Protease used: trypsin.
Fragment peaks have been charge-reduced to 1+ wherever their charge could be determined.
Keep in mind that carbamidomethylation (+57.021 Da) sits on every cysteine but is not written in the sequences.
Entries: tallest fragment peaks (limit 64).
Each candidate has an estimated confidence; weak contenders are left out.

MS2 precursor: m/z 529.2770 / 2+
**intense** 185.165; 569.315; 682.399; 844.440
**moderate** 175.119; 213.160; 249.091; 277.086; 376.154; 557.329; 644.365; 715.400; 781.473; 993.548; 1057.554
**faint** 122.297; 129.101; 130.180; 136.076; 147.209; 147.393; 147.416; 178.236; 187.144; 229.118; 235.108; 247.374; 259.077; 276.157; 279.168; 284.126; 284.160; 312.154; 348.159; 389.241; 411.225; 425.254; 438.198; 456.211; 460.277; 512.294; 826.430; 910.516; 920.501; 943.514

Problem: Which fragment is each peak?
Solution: 175.119: y1 | 185.165: internal VL-CO | 213.160: internal VL | 229.118: internal EV | 249.091: a2 | 259.077: b2-H2O | 276.157: y5-H2O++ | 277.086: b2 | 312.154: b3-CH4SO | 348.159: a3 | 376.154: b3 | 512.294: y4 | 569.315: y5 | 682.399: y6 | 781.473: y7 | 910.516: y8

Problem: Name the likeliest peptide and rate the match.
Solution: M(ox)EVLGSLHR
Match probability: 99%
Other possibilities: none

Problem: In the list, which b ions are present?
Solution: b2 and b3.

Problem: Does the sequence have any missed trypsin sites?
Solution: Missed cleavages: none.

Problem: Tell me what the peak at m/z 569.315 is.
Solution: The peak at m/z 569.315 belongs to y5, i.e. the last 5 residues (GSLHR), charge 1+.

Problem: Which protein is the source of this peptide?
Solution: Poly(A) polymerase (LOC113505104, A0A7E5WT09, Trichoplusia ni), residues 75 to 83 (shared; other genes: 1).